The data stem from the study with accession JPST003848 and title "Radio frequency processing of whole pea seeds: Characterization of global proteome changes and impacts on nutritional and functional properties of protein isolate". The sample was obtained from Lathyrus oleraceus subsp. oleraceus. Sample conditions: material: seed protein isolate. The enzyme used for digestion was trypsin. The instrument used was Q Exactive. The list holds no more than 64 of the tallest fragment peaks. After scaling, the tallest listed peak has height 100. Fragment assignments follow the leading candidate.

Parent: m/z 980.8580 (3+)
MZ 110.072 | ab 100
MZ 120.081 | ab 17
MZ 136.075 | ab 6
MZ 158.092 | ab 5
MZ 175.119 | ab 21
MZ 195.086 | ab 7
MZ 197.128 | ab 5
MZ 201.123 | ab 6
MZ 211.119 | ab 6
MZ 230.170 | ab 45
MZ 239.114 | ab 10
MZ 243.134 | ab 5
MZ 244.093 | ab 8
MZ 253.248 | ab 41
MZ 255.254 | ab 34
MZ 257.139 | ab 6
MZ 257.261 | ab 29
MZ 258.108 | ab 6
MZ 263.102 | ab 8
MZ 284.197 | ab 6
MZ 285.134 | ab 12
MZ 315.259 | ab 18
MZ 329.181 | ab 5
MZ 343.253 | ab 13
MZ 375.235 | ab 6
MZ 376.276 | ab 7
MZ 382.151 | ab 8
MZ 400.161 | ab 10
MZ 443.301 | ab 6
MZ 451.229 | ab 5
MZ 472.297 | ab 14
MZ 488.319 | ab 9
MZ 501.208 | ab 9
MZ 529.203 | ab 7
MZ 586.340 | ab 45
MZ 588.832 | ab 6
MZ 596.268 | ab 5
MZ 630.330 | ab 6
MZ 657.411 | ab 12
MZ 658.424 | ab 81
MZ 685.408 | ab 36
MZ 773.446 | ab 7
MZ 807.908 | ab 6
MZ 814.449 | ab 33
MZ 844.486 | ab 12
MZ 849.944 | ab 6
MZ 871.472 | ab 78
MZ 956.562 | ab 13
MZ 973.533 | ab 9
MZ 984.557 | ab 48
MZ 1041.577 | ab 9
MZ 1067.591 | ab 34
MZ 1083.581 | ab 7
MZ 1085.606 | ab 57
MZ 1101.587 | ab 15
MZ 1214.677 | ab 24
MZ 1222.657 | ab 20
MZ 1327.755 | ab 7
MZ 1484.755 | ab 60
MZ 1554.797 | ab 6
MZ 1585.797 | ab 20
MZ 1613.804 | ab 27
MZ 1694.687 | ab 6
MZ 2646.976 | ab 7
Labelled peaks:
| m/z | ion |
|---|---|
| 175.12 | y1 +R |
| 375.24 | y3 +LS |
| 488.32 | y4 +I |
| 658.42 | y6 +GI |
| 773.45 | y7 +D |
| 844.49 | y8 +A |
| 973.53 | y9 +E |
| 1101.59 | y10 +Q |
| 1214.68 | y11 +L |
| 1327.76 | y12 +I |
| 343.25 | b1 +[TMT6plex]-I |
| 472.30 | b2 +E |
| 586.34 | b3 +N |
| 685.41 | b4 +V |
| 814.45 | b5 +E |
| 871.47 | b6 +G |
| 984.56 | b7 +L |
| 1085.61 | b8 +T |
| 1222.66 | b9 +H |
| 1484.76 | b11 +FD |
| 1613.80 | b12 +E |
| 158.09 | y1-NH3 |
| 1083.58 | y10-H2O |
| 1554.80 | y14-NH3 |
| 1067.59 | b8-H2O |
| 315.26 | a1 |
| 657.41 | a4 |
| 956.56 | a7 |
| 1585.80 | a12 |
| 201.12 | internal LS |
| 211.12 | internal TH-CO |
| 239.11 | internal TH |
| 243.13 | internal EI |
| 244.09 | internal EN |
| 257.14 | internal HF-CO |
| 258.11 | internal QE |
| 263.10 | internal FD |
| 284.20 | internal GII |
| 285.13 | internal HF |
| 400.16 | internal HFD |
| 501.21 | internal THFD |
| 529.20 | internal HFDE |
| 110.07 | immonium H |
| 120.08 | immonium F |
| 230.17 | intact tag |
What it could be:
#1 [TMT6plex]-IENVEGLTHFDEILQEADGIILSR (0.99)
Modifications: a TMT 6/10/11-plex tag on the N-terminus
Chemical formula: C127[13C]4H211N32[15N]O43
Error: +2.7 ppm
Share of listed intensity explained: 83%
Cleavages seen: 20 of 23
Measured neutral mass: 2939.552 Da